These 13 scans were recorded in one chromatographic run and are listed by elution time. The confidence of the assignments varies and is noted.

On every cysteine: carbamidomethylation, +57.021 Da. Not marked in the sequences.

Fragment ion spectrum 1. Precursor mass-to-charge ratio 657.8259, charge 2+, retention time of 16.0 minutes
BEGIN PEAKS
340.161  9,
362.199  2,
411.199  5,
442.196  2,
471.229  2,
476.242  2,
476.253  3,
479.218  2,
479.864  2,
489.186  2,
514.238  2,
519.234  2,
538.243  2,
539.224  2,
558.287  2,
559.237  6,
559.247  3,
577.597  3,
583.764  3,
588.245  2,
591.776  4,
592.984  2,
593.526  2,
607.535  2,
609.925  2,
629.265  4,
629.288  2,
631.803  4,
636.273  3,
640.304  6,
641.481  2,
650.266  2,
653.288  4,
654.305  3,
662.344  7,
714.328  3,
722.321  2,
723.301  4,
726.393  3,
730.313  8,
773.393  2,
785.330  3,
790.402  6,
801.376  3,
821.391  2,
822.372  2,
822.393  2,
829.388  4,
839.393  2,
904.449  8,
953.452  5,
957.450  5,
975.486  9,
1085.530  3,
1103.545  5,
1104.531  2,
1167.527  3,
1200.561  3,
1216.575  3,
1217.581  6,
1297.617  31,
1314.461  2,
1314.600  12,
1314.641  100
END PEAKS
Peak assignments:
b3 340.161
y3 362.199
b4 411.199
y4 476.242
y5-17 558.287
b6-17 636.273
b6 653.288
y6 662.344
b7-18 722.321
b7-17 723.301
y7-17 773.393
y7 790.402
b8-18 821.391
b8-17 822.372
b8 839.393
y8 904.449
b9 953.452
y9 975.486
y10-18 1085.530
y10 1103.545
y11-17 1200.561
y11 1217.581
parent 1314.641
Best match: PNQANQSVNTNK
ID confidence: 0.99
Mods: none
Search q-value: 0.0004
Termini: one end was not made by the enzyme

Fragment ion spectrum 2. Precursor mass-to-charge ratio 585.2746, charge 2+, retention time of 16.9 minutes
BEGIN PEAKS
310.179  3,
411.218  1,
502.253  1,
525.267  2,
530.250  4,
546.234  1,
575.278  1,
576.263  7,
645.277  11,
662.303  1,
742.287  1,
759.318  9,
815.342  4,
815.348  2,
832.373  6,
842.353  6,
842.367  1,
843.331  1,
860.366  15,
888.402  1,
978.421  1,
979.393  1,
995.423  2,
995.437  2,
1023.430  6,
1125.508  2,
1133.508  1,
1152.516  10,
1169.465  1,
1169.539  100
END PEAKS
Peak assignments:
y2 310.179
y3 411.218
a4 502.253
y4 525.267
b4 530.250
parent-18^2 576.263
b5 645.277
b6-17 742.287
b6 759.318
a7 832.373
b7-18 842.353
b7 860.366
y8-18 995.423
a8 995.437
b8 1023.430
parent 1169.539
Best match: RNCVDNTYK
ID confidence: 0.99
Mods: only the fixed ones
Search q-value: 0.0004
Termini: one end was not made by the enzyme

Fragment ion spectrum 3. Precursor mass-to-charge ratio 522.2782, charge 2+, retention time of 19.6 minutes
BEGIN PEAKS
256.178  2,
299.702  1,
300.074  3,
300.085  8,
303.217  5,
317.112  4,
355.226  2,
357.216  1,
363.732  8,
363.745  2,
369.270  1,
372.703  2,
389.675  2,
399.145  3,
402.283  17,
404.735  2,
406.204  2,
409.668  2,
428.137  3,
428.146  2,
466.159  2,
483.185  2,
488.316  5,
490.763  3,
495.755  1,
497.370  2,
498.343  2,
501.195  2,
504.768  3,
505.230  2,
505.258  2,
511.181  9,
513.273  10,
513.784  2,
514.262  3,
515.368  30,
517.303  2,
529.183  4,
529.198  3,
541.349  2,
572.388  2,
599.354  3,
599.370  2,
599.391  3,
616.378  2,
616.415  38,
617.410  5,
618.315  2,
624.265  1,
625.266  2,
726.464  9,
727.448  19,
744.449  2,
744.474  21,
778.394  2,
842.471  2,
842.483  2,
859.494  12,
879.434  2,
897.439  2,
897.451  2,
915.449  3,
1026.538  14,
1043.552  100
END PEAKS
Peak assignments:
int. VR 256.178
y5-18^2 299.702
b3 300.085
y2 303.217
y6-18^2 363.732
y3 402.283
b4 428.137
y4-17 498.343
a5 501.195
b5-18 511.181
parent-18^2 513.273
y4 515.368
b5 529.183
y5-17 599.391
y5 616.415
b6-18 624.265
y6-18 726.464
y6-17 727.448
y6 744.474
y7-17 842.471
y7 859.494
b8-18 879.434
b8 897.439
parent 1043.552
Best match: SN(-nh3)DQTIVRK
ID confidence: 0.75

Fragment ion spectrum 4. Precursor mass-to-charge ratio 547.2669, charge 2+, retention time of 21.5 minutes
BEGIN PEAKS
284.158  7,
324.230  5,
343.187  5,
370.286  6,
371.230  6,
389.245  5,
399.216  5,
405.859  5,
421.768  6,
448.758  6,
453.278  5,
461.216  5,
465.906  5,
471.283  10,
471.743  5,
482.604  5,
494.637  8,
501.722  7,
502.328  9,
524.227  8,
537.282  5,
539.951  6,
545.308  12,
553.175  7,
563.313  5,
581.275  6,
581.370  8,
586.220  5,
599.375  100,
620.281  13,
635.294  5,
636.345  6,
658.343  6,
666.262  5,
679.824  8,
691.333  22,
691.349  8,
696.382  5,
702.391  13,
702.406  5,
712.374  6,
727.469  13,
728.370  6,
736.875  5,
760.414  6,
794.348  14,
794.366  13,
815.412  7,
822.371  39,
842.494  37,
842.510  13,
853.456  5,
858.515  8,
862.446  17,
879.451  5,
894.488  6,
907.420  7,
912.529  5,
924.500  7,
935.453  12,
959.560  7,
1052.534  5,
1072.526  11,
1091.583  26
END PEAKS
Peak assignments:
y5 620.281
y6 691.333
y7 822.371
y8 935.453
Best match: SALMAESQQ(deam)K
ID confidence: 0.45
Alternative assignments: SALMAESQ(deam)QK (0.30)

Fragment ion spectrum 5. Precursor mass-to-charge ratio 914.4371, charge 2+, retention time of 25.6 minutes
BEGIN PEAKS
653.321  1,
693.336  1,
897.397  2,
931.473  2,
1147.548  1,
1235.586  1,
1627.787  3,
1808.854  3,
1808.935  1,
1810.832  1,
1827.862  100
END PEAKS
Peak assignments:
y12^2 693.336
b8 897.397
y8 931.473
y10 1147.548
b11 1235.586
y14 1627.787
parent 1827.862
Best match: AELQ(deam)THSEPQITTDEK
ID confidence: 0.85
Mods: deamidation on Q4
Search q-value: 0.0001

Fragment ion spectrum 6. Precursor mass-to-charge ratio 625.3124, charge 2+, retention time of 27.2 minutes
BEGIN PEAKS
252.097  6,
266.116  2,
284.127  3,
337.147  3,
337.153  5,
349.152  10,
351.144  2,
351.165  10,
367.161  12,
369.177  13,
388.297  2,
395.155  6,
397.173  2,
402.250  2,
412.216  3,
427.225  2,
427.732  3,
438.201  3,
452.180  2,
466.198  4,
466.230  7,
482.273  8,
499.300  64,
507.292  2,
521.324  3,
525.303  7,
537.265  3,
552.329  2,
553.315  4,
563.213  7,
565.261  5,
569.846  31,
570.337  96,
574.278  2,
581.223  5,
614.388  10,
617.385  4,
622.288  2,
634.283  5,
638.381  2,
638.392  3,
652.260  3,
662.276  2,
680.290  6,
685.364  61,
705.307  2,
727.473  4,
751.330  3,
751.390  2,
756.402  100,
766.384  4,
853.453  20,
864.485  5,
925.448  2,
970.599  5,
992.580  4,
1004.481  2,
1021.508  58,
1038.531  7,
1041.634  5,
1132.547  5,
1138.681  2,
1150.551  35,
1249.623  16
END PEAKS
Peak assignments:
int. N(-nh3)AP 266.116
int. PAD 284.127
int. N(-nh3)APA 337.153
a4 369.177
int. EN(-nh3)AP 395.155
b4 397.173
y3 402.250
y4-17 482.273
y4 499.300
a6 537.265
y5-17 553.315
b6 565.261
y5 570.337
b7-18 662.276
b7 680.290
y6 685.364
b8 751.330
y7 756.402
y8 853.453
y10-17 1004.481
y10 1021.508
y11-18 1132.547
y11 1150.551
parent 1249.623
Best match: VEN(-nh3)APADAPNIR
ID confidence: 0.75

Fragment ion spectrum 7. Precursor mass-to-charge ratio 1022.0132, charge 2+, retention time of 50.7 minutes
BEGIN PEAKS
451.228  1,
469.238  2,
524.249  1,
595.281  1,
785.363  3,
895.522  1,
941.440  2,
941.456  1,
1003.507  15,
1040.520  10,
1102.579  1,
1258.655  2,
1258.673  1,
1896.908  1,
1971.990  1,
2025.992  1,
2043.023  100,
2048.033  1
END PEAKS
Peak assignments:
b5-18 451.228
b5 469.238
b8 785.363
b10 941.456
y8 1003.507
b11 1040.520
y9 1102.579
y11 1258.673
b18 1896.908
y18 1971.990
parent 2043.023
Best match: APQTAGCVGVVPMQCLQVK
ID confidence: 0.90
Mods: only the fixed ones
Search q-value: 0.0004
Termini: one end was not made by the enzyme

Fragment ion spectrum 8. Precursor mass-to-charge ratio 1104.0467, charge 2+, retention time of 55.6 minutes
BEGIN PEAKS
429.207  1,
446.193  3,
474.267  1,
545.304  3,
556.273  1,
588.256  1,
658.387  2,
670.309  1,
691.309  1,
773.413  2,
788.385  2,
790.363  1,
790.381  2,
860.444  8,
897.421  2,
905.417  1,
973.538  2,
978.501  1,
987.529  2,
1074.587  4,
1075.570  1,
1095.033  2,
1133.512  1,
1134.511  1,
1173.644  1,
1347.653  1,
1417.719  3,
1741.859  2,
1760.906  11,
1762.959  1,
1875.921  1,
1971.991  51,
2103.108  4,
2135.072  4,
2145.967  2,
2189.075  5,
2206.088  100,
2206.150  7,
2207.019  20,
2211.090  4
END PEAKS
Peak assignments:
y4 474.267
y5 545.304
y6 658.387
b6 691.309
y7 773.413
b7 790.381
y8 860.444
b8 905.417
y9 973.538
y18-17^2 978.501
y10 1074.587
parent-18^2 1095.033
b10 1133.512
b10 isotope 1134.511
y11 1173.644
b12 1347.653
y13 1417.719
y16 1760.906
y17 1875.921
Best match: AYPN(deam)PFVDEVTISDIANVNK
ID confidence: 0.75

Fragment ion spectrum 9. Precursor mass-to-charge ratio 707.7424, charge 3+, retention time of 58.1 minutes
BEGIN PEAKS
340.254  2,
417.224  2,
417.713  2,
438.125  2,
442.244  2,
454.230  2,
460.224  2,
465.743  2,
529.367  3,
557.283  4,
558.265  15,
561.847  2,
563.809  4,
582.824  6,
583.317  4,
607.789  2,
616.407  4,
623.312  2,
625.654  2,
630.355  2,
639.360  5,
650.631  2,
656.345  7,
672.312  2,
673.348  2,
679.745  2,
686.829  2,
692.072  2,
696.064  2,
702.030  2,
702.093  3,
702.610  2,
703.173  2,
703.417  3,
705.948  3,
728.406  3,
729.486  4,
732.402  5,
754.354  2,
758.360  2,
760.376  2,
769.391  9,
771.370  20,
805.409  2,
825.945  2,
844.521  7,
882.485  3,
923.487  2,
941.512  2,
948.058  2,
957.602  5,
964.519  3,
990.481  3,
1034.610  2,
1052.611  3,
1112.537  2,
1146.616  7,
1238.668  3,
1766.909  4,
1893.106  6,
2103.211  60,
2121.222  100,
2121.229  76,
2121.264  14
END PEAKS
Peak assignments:
b4-18 454.230
y5 529.367
b10^2 582.824
y6 616.407
b11-18^2 630.355
b11^2 639.360
y7 729.486
y8 844.521
y9 957.602
b8 964.519
b10-18 1146.616
y17 1893.106
parent 2121.229
Best match: EVKDIQ(deam)HISILDLSGIVIK
ID confidence: 0.85
Mods: deamidation on Q6
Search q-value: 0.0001

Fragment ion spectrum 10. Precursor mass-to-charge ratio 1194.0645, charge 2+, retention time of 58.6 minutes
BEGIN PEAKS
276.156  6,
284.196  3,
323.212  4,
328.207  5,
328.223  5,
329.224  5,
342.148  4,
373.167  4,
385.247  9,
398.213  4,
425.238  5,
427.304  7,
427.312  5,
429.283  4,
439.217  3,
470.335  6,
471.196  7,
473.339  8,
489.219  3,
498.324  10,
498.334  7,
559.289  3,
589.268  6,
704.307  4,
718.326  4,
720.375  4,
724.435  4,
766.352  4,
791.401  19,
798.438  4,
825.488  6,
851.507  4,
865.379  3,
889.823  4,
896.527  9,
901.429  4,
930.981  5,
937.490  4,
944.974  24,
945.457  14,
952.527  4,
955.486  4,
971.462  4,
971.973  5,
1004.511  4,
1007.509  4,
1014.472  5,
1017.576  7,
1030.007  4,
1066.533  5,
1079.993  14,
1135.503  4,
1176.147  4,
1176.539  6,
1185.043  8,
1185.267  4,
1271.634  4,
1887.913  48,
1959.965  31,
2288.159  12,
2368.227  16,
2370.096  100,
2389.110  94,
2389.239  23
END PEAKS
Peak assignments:
y2 276.156
b3-17 342.148
y3-18 373.167
b4-17 471.196
b5 589.268
b6-18 718.326
y6 791.401
b7 865.379
y16^2 1014.472
y17^2 1079.993
parent-17^2 1185.043
y10 1271.634
Best match: QVMETFESYFGLYPFRDEK with an M+1 precursor
ID confidence: 0.90
Mods: none
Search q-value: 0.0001

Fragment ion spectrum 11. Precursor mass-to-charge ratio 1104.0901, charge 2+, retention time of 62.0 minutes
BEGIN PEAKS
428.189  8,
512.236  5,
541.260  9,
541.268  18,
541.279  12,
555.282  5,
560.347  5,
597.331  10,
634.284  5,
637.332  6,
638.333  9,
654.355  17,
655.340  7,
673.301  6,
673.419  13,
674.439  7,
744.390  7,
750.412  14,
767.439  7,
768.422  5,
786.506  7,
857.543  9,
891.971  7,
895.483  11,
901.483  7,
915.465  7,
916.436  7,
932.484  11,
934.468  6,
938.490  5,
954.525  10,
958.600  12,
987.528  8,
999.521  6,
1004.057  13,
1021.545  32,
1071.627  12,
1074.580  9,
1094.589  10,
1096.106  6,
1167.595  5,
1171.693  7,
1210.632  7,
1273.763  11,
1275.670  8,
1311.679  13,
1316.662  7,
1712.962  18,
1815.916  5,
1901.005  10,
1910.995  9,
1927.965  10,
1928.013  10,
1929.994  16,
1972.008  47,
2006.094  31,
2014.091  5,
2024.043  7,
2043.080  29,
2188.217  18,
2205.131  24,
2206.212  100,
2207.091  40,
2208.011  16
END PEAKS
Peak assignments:
y5 560.347
y6 673.419
y7 786.506
y8 857.543
b9-18 916.436
b9 934.468
y9 958.600
parent-18^2 1094.589
y11 1171.693
y19 2006.094
b20-17 2043.080
parent 2206.212
Best match: TVVGSFN(deam)DITVNTAIISNIVK with an M+1 precursor
ID confidence: 0.65
Alternative assignments: TVVGSFN(deam)DITVN(deam)TAIISNIVK (0.15)

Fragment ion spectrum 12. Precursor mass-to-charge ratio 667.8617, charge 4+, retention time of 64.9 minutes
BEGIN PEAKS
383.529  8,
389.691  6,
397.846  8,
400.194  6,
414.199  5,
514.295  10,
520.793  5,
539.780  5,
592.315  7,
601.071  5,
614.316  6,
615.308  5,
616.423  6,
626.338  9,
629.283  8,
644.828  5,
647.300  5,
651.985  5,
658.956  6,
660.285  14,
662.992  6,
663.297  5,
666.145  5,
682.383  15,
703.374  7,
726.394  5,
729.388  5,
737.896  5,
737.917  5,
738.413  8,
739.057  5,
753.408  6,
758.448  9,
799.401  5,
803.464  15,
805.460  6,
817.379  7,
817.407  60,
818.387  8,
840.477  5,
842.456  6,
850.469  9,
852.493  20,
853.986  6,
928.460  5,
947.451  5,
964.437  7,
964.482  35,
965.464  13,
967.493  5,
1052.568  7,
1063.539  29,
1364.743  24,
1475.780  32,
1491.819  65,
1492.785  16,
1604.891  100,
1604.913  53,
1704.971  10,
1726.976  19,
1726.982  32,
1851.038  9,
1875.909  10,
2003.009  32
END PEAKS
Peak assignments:
b8-18^2 400.194
b5 514.295
y11^2 626.338
y13-18^2 737.896
b8-18 799.401
b8 817.407
b9-17 947.451
b9 964.482
b10 1063.539
y12 1364.743
y13-17 1475.780
y13 1492.785
y15 1704.971
Best match: KAVNTSTDFVIQLDN(deam)AIKNSYVVK
ID confidence: 0.25
Alternative assignments: KAVNTSTDFVIQLDNAIKN(deam)SYVVK (0.20); KAVNTSTDFVIQLDNAIKNSYVVK with an M+1 precursor (0.10)

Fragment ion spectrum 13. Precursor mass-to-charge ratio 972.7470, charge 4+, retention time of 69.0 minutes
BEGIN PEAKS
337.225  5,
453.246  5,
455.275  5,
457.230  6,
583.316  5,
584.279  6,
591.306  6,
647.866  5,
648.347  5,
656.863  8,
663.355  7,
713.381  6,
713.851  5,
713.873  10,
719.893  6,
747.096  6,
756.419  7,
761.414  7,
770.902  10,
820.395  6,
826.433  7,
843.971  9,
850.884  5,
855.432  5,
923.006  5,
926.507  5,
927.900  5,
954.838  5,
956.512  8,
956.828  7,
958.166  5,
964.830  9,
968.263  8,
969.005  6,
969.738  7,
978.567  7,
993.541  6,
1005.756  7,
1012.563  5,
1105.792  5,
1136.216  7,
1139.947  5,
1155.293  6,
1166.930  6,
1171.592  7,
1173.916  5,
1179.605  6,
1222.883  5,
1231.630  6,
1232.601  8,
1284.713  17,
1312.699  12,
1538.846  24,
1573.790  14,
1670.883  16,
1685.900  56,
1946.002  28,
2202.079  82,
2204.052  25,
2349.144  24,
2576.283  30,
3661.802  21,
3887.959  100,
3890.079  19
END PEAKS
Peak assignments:
b4 457.230
b11-18^2 591.306
b12-17^2 648.347
b12^2 656.863
b13^2 713.873
b14-18^2 761.414
y21^2 1231.630
a12 1284.713
b12 1312.699
y19 2202.079
y20 2349.144
y22 2576.283
y32 3661.802
parent 3887.959
Best match: LIN(deam)DTKDPITSINLFPNPVIDILHVTNM(ox)TSEDYK
ID confidence: 0.50

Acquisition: The sample is from Chryseobacterium nematophagum. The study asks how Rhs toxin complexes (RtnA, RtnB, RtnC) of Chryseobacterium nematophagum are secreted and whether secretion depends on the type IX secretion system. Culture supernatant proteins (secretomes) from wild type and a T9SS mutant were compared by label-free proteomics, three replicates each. The sample: material: culture supernatant (secreted proteins); genotype: wild type; time: overnight culture; extract: TCA precipitation. The digesting enzyme was trypsin. MS/MS acquired on timsTOF HT.